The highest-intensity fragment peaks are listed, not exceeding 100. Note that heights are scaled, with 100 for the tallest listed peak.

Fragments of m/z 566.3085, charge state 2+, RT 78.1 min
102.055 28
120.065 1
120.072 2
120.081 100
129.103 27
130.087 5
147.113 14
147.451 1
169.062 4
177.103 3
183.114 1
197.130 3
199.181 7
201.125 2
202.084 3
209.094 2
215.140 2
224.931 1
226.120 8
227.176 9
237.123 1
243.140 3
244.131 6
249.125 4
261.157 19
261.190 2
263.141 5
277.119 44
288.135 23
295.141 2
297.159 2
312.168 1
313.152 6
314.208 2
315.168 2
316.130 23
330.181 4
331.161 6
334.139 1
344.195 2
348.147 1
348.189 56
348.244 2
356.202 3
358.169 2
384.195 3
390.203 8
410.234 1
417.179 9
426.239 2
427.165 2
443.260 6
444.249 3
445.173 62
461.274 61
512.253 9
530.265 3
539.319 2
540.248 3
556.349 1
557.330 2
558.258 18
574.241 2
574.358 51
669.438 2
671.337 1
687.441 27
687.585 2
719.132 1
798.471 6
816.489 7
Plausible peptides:
* (pyro)-QGFELILSNK	firm, 99%
PTMs: cyclisation to pyroglutamate on the N-terminus
Molecular formula: C52H82N12O16
Calculated mass: 1130.5972 Da
Mass error: +4.7 ppm
Explained intensity: 90%
Cleavages seen: 8 of 9
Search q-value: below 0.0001
From protein: Succinate--CoA ligase [ADP-forming] subunit beta, mitochondrial (LSC2, P53312)
Protein's organism: Saccharomyces cerevisiae
Precursor neutral mass: 1130.602 Da
Assigned peaks:
120.081,imm(F)
445.173,b4
461.274,y4
348.189,y3
574.358,y5
277.119,internal-FE
102.055,imm(E)
687.441,y6
129.103,y1-H2O
316.130,b3
288.135,a3
261.157,y2
558.258,b5
147.113,y1
227.176,internal-LI
417.179,a4
390.203,internal-FEL
199.181,internal-LI-CO
816.489,y7
331.161,y3-NH3
244.131,y2-NH3
443.260,y4-H2O
798.471,y7-H2O
130.087,y1-NH3
169.062,b2
330.181,y3-H2O
249.125,internal-FE-CO
540.248,b5-H2O
530.265,a5
444.249,y4-NH3
202.084,internal-SN
427.165,b4-H2O
315.168,internal-LSN
201.125,internal-LS
314.208,internal-ILS
557.330,y5-NH3
297.159,internal-LSN-H2O
669.438,y6-H2O
671.337,b6
556.349,y5-H2O
183.114,internal-LS-H2O
334.139,internal-GFE

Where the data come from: This one is from Saccharomyces cerevisiae. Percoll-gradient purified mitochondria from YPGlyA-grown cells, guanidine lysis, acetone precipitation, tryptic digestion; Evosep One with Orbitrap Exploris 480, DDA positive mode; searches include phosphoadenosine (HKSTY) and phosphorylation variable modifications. The sample: material: mitochondria; genotype: wild type; method: Orbitrap Exploris 480, DDA positive mode. Proteins were subjected to digestion with trypsin. The data were collected using HCD fragmentation.